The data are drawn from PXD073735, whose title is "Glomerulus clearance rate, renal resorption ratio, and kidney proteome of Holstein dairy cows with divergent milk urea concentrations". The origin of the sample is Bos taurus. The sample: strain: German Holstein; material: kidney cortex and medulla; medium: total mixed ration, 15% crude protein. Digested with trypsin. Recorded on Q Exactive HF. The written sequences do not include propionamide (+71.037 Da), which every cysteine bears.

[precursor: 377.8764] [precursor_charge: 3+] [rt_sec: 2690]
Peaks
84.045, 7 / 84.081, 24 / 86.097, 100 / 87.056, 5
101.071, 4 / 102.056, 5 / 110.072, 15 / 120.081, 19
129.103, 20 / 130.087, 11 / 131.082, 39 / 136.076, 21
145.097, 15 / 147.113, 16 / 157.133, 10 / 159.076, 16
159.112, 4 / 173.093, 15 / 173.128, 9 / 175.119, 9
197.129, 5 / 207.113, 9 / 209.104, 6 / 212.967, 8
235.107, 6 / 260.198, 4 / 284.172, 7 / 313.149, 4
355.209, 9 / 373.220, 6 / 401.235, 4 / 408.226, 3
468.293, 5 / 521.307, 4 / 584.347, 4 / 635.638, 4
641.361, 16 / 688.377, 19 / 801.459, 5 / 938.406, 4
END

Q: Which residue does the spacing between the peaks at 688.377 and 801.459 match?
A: The gap amounts to 113.082; the matching residue is leucine or isoleucine (L/I) at residue mass 113.084.

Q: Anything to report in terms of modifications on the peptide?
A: No modification to report.

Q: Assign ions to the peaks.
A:
| m/z | ion |
|---|---|
| 147.113 | y1 |
| 284.172 | y2 |
| 355.209 | y3 |
| 468.293 | y4 |
| 688.377 | y6 |
| 801.459 | y7 |
| 401.235 | y7^2 |
| 159.076 | b2 |
| 129.103 | y1-H2O |
| 130.087 | y1-NH3 |
| 313.149 | b4-H2O |
| 131.082 | a2 |
| 145.097 | AT-CO internal |
| 173.093 | AT internal |
| 209.104 | AH internal |
| 84.081 | imm. K-NH3 |
| 86.097 | imm. L/I |
| 110.072 | imm. H |
| 136.076 | imm. Y |

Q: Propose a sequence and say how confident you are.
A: {"SATALGYLAHK": "secure"}

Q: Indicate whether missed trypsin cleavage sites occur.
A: None were missed.

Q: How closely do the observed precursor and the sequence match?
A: A theoretical m/z of 377.8767 puts the error at -0.9 ppm.